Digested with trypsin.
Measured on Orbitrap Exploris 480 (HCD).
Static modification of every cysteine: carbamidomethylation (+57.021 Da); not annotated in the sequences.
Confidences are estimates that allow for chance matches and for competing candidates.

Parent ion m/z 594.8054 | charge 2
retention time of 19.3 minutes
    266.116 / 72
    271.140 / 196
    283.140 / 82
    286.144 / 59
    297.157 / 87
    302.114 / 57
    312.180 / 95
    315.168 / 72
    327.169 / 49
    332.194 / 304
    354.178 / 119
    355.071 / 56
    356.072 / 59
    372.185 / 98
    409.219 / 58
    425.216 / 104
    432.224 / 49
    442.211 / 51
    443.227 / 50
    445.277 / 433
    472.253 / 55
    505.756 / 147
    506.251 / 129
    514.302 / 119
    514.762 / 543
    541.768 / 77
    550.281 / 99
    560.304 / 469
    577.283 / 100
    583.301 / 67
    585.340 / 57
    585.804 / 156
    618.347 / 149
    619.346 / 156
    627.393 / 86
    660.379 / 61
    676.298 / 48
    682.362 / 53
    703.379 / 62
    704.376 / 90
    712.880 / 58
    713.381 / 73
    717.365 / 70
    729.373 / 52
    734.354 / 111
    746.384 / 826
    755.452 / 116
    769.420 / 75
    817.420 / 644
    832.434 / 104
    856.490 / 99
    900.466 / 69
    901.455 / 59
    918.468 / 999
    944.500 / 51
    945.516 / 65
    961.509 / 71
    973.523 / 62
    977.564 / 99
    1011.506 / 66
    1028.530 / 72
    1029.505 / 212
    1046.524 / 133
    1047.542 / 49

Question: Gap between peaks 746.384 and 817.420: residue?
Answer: Between the peaks lies a gap of 71.036, matching alanine (A), for which the residue mass is 71.037.

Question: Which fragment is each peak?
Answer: 332.194: y3; 445.277: y4; 560.304: y5; 746.384: y6; 817.420: y7; 918.468: y8; 1046.524: y9; 271.140: b3; 372.185: b4; 443.227: b5; 315.168: y3-NH3; 900.466: y8-H2O; 1029.505: y9-NH3; 514.762: y9-H2O++; 550.281: y10-H2O++; 354.178: b4-H2O; 425.216: b5-H2O; 585.804: prec-H2O++; 302.114: int. WD

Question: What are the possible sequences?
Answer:
* AAQTAWDLGQK, probability 99%

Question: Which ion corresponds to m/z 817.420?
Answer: The peak at m/z 817.420 belongs to y7, i.e. the last 7 residues (AWDLGQK), charge 1+.

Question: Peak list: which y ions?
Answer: y3, y4, y5, y6, y7, y8 and y9.

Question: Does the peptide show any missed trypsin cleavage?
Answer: Zero.